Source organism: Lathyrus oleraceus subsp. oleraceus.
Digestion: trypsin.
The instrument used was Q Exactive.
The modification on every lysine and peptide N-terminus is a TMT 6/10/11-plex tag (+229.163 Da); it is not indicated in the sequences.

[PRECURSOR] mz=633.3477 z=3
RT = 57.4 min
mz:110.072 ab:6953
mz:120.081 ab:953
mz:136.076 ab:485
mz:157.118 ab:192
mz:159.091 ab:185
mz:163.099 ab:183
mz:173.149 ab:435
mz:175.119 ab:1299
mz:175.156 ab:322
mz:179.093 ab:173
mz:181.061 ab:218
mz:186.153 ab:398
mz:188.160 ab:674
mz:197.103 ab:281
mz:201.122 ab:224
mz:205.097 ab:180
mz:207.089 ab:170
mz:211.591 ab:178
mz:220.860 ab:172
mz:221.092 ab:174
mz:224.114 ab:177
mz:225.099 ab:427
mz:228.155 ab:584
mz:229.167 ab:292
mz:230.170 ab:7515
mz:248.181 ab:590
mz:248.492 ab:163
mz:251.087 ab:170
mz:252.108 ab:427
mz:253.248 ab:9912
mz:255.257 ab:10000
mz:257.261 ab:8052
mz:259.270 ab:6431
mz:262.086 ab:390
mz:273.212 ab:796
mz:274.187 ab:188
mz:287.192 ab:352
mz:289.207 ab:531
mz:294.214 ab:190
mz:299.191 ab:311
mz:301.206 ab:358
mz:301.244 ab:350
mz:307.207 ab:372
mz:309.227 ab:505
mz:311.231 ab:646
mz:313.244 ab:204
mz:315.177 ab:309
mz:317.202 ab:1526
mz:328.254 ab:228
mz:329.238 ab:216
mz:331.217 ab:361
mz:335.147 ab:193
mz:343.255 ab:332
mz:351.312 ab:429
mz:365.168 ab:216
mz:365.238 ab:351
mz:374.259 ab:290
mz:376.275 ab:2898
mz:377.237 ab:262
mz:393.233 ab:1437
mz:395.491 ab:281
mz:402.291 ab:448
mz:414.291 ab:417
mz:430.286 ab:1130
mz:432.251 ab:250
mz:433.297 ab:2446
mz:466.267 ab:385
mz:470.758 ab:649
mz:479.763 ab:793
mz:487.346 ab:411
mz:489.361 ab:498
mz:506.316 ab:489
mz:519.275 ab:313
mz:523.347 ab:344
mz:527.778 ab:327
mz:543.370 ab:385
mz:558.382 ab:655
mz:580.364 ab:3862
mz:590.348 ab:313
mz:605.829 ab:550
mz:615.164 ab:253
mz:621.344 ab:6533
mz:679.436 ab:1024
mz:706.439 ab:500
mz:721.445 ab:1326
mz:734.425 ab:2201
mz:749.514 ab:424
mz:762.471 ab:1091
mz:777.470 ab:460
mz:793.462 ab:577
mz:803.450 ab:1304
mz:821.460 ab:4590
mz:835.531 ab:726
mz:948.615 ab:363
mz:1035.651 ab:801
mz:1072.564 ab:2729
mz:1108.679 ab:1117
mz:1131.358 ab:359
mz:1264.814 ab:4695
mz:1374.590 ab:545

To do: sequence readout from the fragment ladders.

For precursor m/z 633.3477 and charge 3+: neutral mass 1897.021 Da.

y ions read from the C-terminal end; the starting point is water plus a proton (19.018):
y1 376.275: +357.257 = K(+229.16)
y2 433.297: +57.022 = G
y3 580.364: +147.067 = F
y4 679.436: +99.072 = V
End of the y ladder to MH+: 1218.59 = a gap that this step does not resolve

b series, reading in from the N-terminus, initial value a proton (1.007):
b1 393.233: +392.226 = Y with the terminal +229.16
b2 506.316: +113.083 = L/I
b3 621.344: +115.028 = D
b4 734.425: +113.081 = L/I
b5 821.460: +87.035 = S
b7 1072.564: +251.104 = a mass that would fit H + N

From b 1072.564, y 679.436 and the neutral mass: 147.04 = M(+15.99)

So far the sequence reads YLDLS[gap 251.104]M[Oxidation]VFGK, with masses in place of the unread parts. I and L are not distinguished.

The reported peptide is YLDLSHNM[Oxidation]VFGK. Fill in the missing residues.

251.104: HN, 251.102 by calculation
The peptide's calculated mass is 1897.017 Da.

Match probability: 0.99
Fragment assignments:
110.072 imm(H)
120.081 imm(F)
136.076 imm(Y)
230.170 cleaved tag
365.238 a1
376.275 y1
393.233 b1
433.297 y2
470.758 y6^2+
479.763 b6^2+
506.316 b2
527.778 b7-H2O^2+
580.364 y3
621.344 b3
679.436 y4
734.425 b4
762.471 y5-CH4SO
793.462 a5
803.450 b5-H2O
821.460 b5
1072.564 b7